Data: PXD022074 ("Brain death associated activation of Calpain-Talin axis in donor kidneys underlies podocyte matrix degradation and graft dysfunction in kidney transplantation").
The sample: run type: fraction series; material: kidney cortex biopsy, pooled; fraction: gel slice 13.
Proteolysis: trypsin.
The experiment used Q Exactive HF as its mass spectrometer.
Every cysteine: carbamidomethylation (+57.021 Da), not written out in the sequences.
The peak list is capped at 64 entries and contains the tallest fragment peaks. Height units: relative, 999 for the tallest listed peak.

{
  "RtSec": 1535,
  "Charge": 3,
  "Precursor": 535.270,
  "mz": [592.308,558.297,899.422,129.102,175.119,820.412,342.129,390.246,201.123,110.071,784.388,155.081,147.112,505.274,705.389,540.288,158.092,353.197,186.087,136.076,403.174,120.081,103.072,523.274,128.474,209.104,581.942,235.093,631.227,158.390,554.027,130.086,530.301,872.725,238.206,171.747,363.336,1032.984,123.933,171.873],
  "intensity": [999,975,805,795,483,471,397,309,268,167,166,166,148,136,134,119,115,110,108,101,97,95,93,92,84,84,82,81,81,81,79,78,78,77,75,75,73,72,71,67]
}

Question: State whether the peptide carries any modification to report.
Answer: No modification to report.

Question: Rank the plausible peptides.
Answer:
- NRISSPEDISDSKR (probable, 90%)

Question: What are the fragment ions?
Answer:
y5+	592.308
b5+	558.297
b8+	899.422
y1+	175.119
y7+	820.412
int(PED)	342.129
y3+	390.246
int(IS)	201.123
b7+	784.388
y4+	505.274
y6+	705.389
b5-H2O+	540.288
y1-NH3+	158.092
y6++	353.197
a5+	530.301